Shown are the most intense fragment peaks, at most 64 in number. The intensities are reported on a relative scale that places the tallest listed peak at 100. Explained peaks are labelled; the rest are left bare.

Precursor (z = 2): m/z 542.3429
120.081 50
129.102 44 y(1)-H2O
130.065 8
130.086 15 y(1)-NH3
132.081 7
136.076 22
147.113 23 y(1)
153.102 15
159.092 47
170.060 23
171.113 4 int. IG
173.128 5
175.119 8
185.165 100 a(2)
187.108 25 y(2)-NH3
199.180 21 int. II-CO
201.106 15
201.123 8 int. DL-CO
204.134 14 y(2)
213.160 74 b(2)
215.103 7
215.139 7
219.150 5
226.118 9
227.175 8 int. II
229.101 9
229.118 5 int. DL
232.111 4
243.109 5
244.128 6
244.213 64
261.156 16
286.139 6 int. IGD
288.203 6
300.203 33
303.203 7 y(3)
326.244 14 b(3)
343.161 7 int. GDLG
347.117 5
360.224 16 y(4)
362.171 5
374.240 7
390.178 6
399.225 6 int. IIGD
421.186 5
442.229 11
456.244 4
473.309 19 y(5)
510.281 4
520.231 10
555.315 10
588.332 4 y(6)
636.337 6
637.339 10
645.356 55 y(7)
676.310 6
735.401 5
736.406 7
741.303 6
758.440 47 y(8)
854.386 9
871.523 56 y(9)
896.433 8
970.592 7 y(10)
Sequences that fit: {"IVIIGDLGVGK": "99%"}
Intensity explained: 54%
Backbone bonds with an ion: 10 of 10
Protein: Rab family GTPase (EHI_042250, A0A8U0WPF2)
Position in protein: 19-29
Protein's organism: Entamoeba histolytica
Residues whose order the peaks leave open: none

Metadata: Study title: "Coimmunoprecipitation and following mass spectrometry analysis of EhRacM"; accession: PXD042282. The sample was taken from Entamoeba histolytica HM-1:IMSS. Conditions of this sample: strain: HM-1:IMSS; material: trophozoites; genotype: empty vector (pEhEx-HA mock); treatment: DSP crosslinking; medium: BIS medium; extract: anti-HA co-immunoprecipitation eluate. Cleaved with trypsin. Note that the instrument was Orbitrap Fusion Lumos.